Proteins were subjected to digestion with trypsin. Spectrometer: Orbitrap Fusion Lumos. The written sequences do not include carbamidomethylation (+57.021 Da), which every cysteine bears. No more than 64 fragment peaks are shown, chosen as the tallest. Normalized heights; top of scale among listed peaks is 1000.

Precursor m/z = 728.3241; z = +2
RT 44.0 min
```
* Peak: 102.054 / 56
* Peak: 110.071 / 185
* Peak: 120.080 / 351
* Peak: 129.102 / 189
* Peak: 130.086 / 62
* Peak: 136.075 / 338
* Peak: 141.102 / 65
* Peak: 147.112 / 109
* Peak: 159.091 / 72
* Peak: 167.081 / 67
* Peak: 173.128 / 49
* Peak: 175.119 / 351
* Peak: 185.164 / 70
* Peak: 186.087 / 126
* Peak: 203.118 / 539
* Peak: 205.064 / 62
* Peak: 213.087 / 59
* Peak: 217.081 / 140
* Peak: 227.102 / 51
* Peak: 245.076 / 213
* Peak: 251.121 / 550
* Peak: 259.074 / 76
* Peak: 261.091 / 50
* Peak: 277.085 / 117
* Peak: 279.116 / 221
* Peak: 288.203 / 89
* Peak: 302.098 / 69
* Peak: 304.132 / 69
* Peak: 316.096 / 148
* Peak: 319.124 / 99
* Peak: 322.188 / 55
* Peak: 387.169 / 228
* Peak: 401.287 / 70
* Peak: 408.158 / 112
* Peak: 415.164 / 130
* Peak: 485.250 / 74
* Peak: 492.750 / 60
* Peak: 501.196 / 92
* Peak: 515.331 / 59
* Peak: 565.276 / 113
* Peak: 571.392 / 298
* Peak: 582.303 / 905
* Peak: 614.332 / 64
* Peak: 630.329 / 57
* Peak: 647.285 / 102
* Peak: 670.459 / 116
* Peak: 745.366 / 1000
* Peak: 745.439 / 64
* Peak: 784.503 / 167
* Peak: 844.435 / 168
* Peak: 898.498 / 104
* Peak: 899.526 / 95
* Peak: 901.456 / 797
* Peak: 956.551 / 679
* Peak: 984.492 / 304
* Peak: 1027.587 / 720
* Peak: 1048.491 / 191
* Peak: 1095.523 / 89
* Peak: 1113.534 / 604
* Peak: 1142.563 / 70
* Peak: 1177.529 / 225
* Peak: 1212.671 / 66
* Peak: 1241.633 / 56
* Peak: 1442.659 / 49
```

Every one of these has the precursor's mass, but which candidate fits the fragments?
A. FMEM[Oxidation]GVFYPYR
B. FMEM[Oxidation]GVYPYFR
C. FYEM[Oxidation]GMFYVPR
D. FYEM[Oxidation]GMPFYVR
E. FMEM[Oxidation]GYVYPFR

FMEM[Oxidation]GVYPYFR, labeled B.

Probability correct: 0.99
Explained peaks: y1 at 175.119; y2 at 322.188; y3 at 485.250; y4 at 582.303; y5 at 745.366; y6 at 844.435; y7 at 901.456; y8 at 1048.491; y9 at 1177.529; b2 at 279.116; b3 at 408.158; y4-NH3 at 565.276; y8-CH4SO at 984.492; y9-CH4SO at 1113.534; b6-CH4SO at 647.285; a2 at 251.121; internal M[Oxidation]G at 205.064; internal EM[Oxidation]-H2O at 259.074; internal ME at 261.091; internal EM[Oxidation] at 277.085; internal M[Oxidation]GV at 304.132; E immonium at 102.054; F immonium at 120.080; Y immonium at 136.075